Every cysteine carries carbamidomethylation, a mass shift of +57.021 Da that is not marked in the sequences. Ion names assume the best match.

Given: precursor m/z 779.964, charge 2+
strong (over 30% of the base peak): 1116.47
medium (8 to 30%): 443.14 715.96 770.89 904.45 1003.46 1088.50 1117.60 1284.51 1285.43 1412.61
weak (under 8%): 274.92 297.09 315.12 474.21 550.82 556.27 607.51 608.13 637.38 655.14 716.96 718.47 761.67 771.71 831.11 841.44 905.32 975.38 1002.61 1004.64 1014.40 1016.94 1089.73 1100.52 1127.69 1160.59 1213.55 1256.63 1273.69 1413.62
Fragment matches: y4 443.14; y5 556.27; y6 655.14; y8 841.44; y11 1273.69; b5 718.47; b7 904.45; b8 1003.46; b9 1116.47; b10 1213.55; b11 1284.51; b12 1412.61; a9 1088.50; p-H2O++ 770.89; b7 13C 905.32; b8 13C 1004.64; b9 13C 1117.60; b11 13C 1285.43; b12 13C 1413.62
What it could be:
1. VWIYRGEVLPAKK [high]
Modified residues: none
Formula: C75H119N19O17
Backbone bonds with an ion: 8 of 12
Measured neutral mass: 1557.913 Da
Order not shown by the fragments: V1-W2, I3-R5, G6-E7

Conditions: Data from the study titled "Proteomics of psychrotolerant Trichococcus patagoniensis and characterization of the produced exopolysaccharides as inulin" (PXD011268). Sample species: Trichococcus patagoniensis. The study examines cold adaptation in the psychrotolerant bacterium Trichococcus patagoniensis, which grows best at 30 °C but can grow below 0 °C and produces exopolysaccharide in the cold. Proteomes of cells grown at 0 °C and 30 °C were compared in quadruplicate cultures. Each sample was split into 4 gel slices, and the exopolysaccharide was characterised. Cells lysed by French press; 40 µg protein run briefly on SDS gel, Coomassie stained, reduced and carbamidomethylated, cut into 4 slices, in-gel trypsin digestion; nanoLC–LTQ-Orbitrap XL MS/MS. Sample details: strain: DSM 18806T; material: cells; treatment: growth at 30 °C; extract: French press lysate, in-gel tryptic digest; fraction: gel slice c. The protease used was trypsin. Spectra were acquired by CID fragmentation. The fragment scans are low resolution (about ±0.5 m/z).